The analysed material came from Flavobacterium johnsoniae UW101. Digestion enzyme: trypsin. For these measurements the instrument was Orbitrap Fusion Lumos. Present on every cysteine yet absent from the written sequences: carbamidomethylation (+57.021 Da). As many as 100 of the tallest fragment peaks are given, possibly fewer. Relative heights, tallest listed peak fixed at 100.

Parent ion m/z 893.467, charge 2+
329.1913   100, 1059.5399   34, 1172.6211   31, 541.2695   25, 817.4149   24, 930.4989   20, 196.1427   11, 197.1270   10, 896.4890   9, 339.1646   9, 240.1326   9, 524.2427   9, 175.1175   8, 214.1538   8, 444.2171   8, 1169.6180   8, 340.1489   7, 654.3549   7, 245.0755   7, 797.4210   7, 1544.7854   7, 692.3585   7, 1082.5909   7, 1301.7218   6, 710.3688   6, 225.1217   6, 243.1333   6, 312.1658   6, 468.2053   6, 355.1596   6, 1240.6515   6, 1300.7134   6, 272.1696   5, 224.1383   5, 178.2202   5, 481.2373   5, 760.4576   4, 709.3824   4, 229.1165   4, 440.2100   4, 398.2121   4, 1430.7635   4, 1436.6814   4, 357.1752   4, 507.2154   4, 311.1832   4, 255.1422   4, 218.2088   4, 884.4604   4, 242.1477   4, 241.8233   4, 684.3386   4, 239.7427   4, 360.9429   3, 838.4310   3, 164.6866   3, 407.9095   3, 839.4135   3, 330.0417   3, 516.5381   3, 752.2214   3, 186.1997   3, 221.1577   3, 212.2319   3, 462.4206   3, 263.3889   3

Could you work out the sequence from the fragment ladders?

The precursor m/z of 893.467 at charge 2+ translates to a neutral mass of 1784.919 Da.

y series | from C-terminus | start H2O + H+ (19.018):
y1 175.1175: +156.0997 = R
y2 272.1696: +97.0521 = P
y3 329.1913: +57.0217 = G
y4 444.2171: +115.0258 = tentatively D
y5 541.2695: +97.0524 = P
y6 654.3549: +113.0854 = L/I
y7 817.4149: +163.0600 = Y
y8 930.4989: +113.0840 = L/I
y9 1059.5399: +129.0410 = E
y10 1172.6211: +113.0812 = L/I
y11 1300.7134: +128.0923 = K
y13 1544.7854: +244.0720 = tentatively D + E, or M(+15.99) + P, order unknown
Subtract the last y ion from the whole peptide (MH+): 241.14 = tentatively L/I + Q, order unknown

b series, read from the N-terminus, starting from a proton (1.007):
b2 242.1477: +241.1404 = tentatively L/I + Q, order unknown
b3 357.1752: +115.0275 = D

From b 357.1752, y 1300.7134 and the neutral mass: 129.05 = E

Combined: {241.1404}DEKLELYLP{115.0258}GPR. These steps give only the mass of each gap. L stands for leucine or isoleucine, which have the same mass.

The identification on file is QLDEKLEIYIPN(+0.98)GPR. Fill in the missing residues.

The gap of 241.1404 is QL, calculated 241.143.
The gap of 115.0258 is N(+0.98), calculated 115.027.
The whole peptide comes to 1784.931 Da, against 1784.919 measured.

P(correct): 0.99
Peak labels: 175.1175 y1; 272.1696 y2; 329.1913 y3; 444.2171 y4; 541.2695 y5; 654.3549 y6; 817.4149 y7; 930.4989 y8; 1059.5399 y9; 1172.6211 y10; 1300.7134 y11; 1544.7854 y13; 242.1477 b2; 357.1752 b3; 255.1422 y2-17; 311.1832 y3-18; 312.1658 y3-17; 524.2427 y5-17; 224.1383 b2-18; 225.1217 b2-17; 339.1646 b3-18; 340.1489 b3-17; 468.2053 b4-18; 709.3824 b6-18; 710.3688 b6-17; 838.4310 b7-18; 839.4135 b7-17; 214.1538 a2; 884.4604 parent-18^2; 229.1165 internal-LD; 243.1333 internal-LE; 245.0755 internal-DE; 1301.7218 y11 13C